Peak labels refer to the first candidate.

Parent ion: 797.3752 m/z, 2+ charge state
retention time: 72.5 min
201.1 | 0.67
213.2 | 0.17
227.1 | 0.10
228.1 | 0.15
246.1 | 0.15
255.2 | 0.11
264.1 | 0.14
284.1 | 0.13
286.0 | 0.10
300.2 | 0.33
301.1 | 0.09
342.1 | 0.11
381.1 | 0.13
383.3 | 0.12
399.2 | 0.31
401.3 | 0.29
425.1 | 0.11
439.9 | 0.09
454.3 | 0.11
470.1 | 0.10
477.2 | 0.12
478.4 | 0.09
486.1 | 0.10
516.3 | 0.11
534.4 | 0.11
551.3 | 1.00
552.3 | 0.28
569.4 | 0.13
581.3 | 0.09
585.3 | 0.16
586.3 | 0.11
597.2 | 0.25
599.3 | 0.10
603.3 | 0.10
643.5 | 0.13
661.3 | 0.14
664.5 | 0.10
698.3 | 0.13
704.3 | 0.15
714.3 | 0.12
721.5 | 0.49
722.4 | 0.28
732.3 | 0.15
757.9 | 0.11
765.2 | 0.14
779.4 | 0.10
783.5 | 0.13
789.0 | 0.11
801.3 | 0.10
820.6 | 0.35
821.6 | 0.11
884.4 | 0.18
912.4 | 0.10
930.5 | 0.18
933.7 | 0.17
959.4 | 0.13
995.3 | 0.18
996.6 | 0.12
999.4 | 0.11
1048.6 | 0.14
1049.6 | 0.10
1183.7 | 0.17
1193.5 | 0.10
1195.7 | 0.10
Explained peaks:
m/z 264.1: y3
m/z 597.2: y5
m/z 995.3: y9
m/z 1193.5: y11
m/z 201.1: b2
m/z 300.2: b3
m/z 401.3: b4
m/z 599.3: b6
m/z 1183.7: b11
m/z 246.1: y3-H2O
m/z 383.3: b4-H2O
m/z 581.3: b6-H2O
Match: SLVTPTPEGDWFSTG [0.99]
Elemental formula: C72H104N16O25
Calculated monoisotopic mass: 1592.7359 Da
Precursor error: -0.0 ppm
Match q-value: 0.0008
Stretches of unproven order: S1-L2, P5-T6, P7-D10, S13-G15

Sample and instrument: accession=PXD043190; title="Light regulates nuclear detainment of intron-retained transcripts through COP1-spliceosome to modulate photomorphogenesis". Species: Arabidopsis thaliana. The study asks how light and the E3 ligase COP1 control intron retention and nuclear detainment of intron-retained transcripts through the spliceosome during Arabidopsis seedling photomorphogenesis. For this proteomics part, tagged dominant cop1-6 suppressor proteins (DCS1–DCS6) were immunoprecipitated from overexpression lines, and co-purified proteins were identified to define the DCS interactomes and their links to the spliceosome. Sample conditions: genotype: DCS5 overexpression (YFP tag); treatment: immunoprecipitation bait DCS5 (YFP tag). The proteins had been digested by trypsin. Instrument: Orbitrap Fusion (fragmentation by HCD). MS2 resolution: low (0.5 m/z tolerance).